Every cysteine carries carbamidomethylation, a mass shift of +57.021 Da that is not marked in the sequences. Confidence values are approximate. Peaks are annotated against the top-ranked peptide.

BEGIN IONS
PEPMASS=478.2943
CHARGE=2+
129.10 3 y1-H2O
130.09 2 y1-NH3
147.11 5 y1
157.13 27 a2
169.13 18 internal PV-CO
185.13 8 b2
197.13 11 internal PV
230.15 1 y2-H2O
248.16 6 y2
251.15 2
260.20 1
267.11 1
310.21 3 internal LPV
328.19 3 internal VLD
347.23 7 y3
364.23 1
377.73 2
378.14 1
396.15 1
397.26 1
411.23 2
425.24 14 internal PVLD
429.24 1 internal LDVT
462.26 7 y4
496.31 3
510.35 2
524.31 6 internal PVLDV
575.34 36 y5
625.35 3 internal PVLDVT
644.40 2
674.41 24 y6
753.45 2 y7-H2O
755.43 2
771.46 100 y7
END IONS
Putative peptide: ALPVLDVTK
Confidence: 99%
Next best: -
Molecular formula: C44H78N10O13; Monoisotopic mass: 954.5750 Da; Error: -1.0 ppm; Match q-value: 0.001; Measured neutral mass: 954.574 Da

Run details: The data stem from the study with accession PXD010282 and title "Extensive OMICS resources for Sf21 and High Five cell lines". The study's record names Spodoptera frugiperda and Trichoplusia ni. Sample conditions: strain: High Five; material: cells; extract: tryptic peptides, high pH reversed-phase prefractionated; method: MaxQuant Andromeda peak list, HCD FTMS. Cleaved with trypsin. Fragment m/z values are singly charged equivalents where a charge could be assigned, and as recorded otherwise.